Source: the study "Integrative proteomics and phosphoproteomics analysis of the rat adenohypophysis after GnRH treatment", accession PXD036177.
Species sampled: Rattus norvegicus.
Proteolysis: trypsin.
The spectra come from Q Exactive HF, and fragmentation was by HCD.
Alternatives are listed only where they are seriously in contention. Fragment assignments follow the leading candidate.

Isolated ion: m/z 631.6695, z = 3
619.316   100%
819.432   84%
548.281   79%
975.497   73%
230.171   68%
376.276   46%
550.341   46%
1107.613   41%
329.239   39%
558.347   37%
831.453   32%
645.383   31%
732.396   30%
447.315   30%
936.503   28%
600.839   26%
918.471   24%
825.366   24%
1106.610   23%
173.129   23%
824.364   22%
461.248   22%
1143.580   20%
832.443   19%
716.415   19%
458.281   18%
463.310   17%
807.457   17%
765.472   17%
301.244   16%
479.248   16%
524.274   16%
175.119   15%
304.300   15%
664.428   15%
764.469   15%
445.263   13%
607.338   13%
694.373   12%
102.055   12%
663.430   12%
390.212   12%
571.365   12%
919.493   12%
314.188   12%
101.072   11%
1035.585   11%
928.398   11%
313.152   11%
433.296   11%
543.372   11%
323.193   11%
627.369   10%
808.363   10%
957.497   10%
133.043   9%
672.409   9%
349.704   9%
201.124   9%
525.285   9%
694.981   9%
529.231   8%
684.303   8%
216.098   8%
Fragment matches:
- 175.119: y1 +R
- 390.212: y3 +SQ
- 461.248: y4 +A
- 548.281: y5 +S
- 619.316: y6 +A
- 732.396: y7 +L
- 819.432: y8 +S
- 445.263: b2 +[+229.1629]-SQ
- 558.347: b3 +I
- 645.383: b4 +S
- 716.415: b5 +A
- 831.453: b6 +D
- 918.471: b7 +S
- 975.497: b8 +G
- 627.369: b4-H2O
- 957.497: b8-H2O
- 1143.580: b10-H2O
- 173.129: internal-IS-CO
- 201.124: internal-IS
- 216.098: internal-SQ
- 101.072: immonium Q
- 230.171: intact tag
ID: [+229.1629]-SQISADSGVSLASASQR (prob. 0.99)
Mods: a TMT 6/10/11-plex tag on the N-terminus
Chemical formula: C74[13C]4H134N23[15N]O30
Theoretical neutral mass: 1891.9802 Da
Error: +3.4 ppm
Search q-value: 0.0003
Source protein: MAP kinase-activating death domain protein (Madd, O08873)
Species: Rattus norvegicus
Neutral mass: 1891.987 Da
Likely co-fragmented peptide: [+229.1629]-YMC[+57.0215]ENQATISSK[+229.1629] (3+, m/z 630.66): y1 376.276, y2 463.310, b2 524.274, y3 550.341, y4 663.430, b3 684.303, y5 764.469